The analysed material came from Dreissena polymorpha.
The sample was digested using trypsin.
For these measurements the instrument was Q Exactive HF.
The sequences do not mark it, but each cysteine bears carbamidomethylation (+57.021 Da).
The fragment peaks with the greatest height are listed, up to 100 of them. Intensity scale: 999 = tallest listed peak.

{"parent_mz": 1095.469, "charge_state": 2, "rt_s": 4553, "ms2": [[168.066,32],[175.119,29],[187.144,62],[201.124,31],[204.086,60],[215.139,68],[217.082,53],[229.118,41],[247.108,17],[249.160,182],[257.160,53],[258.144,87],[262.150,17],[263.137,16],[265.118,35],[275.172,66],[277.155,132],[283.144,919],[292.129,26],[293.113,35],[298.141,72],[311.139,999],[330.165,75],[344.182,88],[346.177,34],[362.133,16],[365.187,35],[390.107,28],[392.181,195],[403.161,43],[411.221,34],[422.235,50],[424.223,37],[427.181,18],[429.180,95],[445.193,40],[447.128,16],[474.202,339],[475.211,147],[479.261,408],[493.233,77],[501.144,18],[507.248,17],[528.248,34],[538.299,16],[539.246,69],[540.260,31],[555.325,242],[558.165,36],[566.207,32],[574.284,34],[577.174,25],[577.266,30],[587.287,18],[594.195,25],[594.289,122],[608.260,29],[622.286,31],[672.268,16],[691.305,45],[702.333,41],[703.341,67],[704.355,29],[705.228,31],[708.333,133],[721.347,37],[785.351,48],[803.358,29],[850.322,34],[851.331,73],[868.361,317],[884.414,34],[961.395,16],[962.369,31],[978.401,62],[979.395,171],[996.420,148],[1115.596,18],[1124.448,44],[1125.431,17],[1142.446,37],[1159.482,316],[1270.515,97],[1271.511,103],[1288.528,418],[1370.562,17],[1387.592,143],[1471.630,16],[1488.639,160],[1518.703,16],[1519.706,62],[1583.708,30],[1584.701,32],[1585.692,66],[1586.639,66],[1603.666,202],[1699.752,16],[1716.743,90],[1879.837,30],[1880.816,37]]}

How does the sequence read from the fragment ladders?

Since the precursor at m/z 1095.469 has charge 2+, its neutral mass is 2188.923 Da.

With water plus a proton (19.018) as the starting point, the y ladder from the C-terminus reads:
y2 275.172: +256.154 = perhaps K + Q (order unknown)
y3 422.235: +147.063 = F
y4 479.261: +57.026 = G
y5 594.289: +115.028 = D
y6 708.333: +114.044 = N
y7 868.361: +160.028 = C(+57.02)
y8 996.420: +128.059 = Q
y9 1159.482: +163.062 = Y
y10 1288.528: +129.046 = E
y11 1387.592: +99.064 = V
y12 1488.639: +101.047 = T
y13 1603.666: +115.027 = D
y14 1716.743: +113.077 = L/I
Final y -> MH+: 473.19 = a gap of unknown composition

b series, N-terminal end first, starting from the mass of a proton (1.007):
b2 311.139: +310.132 = perhaps F + Y (order unknown)
b3 474.202: +163.063 = Y
b4 587.287: +113.085 = L/I
b6 803.358: +216.071 = perhaps D + T, or E + S (order unknown)

Combined: <310.132>YLDTVEYQCNDGF<256.154>. These steps give only the mass of each gap. Each L may be isoleucine.

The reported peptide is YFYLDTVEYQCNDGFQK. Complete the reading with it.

310.132 = YF (calculated 310.132)
256.154 = QK (calculated 256.154)
Whole peptide: calculated 2188.941 Da, measured 2188.923.

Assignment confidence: 90%
Fragment matches: 201.124 is internal-TV, 217.082 is internal-DT, 229.118 is internal-LD, 249.160 is internal-YL-CO, 257.160 is y2-H2O, 258.144 is y2-NH3, 265.118 is internal-EY-CO, 275.172 is y2, 277.155 is internal-YL, 283.144 is a2, 292.129 is internal-YQ, 293.113 is internal-EY, 311.139 is b2, 330.165 is internal-LDT, 390.107 is internal-CND, 392.181 is internal-YLD, 422.235 is y3, 424.223 is internal-FYL, 445.193 is internal-DTVE, 447.128 is internal-CNDG, 474.202 is b3, 479.261 is y4, 539.246 is internal-FYLD, 577.266 is y5-NH3, 587.287 is b4, 594.289 is y5, 691.305 is y6-NH3, 708.333 is y6, 785.351 is b6-H2O, 803.358 is b6, 851.331 is y7-NH3, 868.361 is y7, 884.414 is b7-H2O, 978.401 is y8-H2O, 979.395 is y8-NH3, 996.420 is y8, 1142.446 is y9-NH3, 1159.482 is y9, 1270.515 is y10-H2O, 1271.511 is y10-NH3, 1288.528 is y10, 1370.562 is y11-NH3, 1387.592 is y11, 1488.639 is y12, 1586.639 is y13-NH3, 1603.666 is y13, 1716.743 is y14